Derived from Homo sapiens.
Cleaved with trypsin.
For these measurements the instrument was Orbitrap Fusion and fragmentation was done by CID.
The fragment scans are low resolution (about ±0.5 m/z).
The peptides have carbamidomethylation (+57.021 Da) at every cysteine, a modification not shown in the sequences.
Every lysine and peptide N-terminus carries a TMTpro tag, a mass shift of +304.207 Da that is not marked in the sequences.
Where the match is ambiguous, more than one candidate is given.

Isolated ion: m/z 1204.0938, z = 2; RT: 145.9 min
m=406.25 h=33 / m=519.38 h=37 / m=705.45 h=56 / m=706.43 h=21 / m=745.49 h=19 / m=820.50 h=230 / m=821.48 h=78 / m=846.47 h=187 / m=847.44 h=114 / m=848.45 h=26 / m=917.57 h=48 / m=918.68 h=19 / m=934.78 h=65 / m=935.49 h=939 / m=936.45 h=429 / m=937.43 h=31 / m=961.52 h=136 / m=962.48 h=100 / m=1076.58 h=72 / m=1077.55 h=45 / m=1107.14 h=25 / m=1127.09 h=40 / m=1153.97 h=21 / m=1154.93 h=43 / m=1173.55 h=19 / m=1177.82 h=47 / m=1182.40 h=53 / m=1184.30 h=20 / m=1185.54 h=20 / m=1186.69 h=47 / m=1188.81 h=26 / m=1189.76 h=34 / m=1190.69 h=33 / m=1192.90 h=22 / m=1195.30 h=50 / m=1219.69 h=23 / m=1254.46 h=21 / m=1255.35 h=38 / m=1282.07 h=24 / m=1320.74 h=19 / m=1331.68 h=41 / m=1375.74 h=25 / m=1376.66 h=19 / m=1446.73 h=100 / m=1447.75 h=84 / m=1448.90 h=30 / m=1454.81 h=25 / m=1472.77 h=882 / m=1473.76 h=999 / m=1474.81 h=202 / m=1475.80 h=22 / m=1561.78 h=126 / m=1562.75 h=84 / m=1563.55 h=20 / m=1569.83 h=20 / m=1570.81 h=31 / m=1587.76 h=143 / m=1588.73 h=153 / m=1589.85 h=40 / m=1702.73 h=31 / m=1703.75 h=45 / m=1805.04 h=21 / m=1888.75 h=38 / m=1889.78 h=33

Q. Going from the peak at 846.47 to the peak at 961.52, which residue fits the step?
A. That is a gap of 115.05, so it matches aspartate (D) (residue mass 115.03).

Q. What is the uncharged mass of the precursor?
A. Result 2406.173 Da; calc: (m/z − 1.00728) × 2.

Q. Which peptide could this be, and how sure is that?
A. TLGEDDPWLDDTAAWIER (0.99)

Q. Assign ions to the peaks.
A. b1 406.25 | b2 519.38 | b4 705.45 | b4 isotope 706.43 | y6 745.49 | b5 820.50 | b5 isotope 821.48 | y7 846.47 | y7 isotope 847.44 | b6-H2O 917.57 | b6-H2O isotope 918.68 | b6 935.49 | b6 isotope 936.45 | y8 961.52 | y8 isotope 962.48 | y9 1076.58 | y9 isotope 1077.55 | y10 1189.76 | parent-H2O++ 1195.30 | b9 1331.68 | y11 1375.74 | y11 isotope 1376.66 | b10 1446.73 | b10 isotope 1447.75 | y12-H2O 1454.81 | y12 1472.77 | y12 isotope 1473.76 | b11 1561.78 | b11 isotope 1562.75 | y13-H2O 1569.83 | y13-NH3 1570.81 | y13 1587.76 | y13 isotope 1588.73 | y14 1702.73 | b14 1805.04 | y16 1888.75 | y16 isotope 1889.78

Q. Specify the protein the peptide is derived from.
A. U4/U6.U5 tri-snRNP-associated protein 1 (SART1, O43290), residues 189 to 206.

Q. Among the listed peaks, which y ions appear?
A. y6, y7, y8, y9, y10, y11, y12, y13, y14 and y16.